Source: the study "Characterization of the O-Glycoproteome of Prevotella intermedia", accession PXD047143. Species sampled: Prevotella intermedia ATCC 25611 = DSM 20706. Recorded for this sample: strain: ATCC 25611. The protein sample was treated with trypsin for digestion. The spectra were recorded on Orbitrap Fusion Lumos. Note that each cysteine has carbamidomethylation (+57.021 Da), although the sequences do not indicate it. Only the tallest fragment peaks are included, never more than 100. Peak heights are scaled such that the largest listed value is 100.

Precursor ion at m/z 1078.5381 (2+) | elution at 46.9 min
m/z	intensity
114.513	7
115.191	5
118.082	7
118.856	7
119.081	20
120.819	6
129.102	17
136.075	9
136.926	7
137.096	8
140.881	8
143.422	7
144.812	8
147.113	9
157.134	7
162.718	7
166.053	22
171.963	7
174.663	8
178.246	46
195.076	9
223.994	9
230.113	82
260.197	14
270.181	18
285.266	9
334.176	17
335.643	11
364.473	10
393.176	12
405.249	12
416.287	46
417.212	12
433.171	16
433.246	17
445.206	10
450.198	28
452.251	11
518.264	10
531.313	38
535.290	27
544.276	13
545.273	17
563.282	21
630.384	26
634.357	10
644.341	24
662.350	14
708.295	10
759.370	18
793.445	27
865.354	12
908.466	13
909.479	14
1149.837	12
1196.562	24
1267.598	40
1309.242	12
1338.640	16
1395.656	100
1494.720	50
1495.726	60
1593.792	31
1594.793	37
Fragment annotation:
mz,ion
147.113,y1
260.197,y2
416.287,y4
531.313,y5
630.384,y6
793.445,y7
908.466,y8
1196.562,y10
1267.598,y11
1338.640,y12
1395.656,y13
1494.720,y14
1593.792,y15
230.113,b2
393.176,b3
450.198,b4
563.282,b5
662.350,b6
129.102,y1-H2O
433.171,b4-NH3
545.273,b5-H2O
644.341,b6-H2O
535.290,a5
634.357,a6
270.181,int(GIV)
334.176,int(YGI)
433.246,int(YGIV)
136.075,Y immonium
1495.726,y14 13C
1594.793,y15 13C
Assignment: TQYGIVVGAACQDYVDGVIK, very strong, 99%
Precursor error: -0.1 ppm
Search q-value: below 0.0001
Measured neutral mass: 2155.062 Da
Order not shown by the fragments: T1-Q2, C11-Q12, G17-V18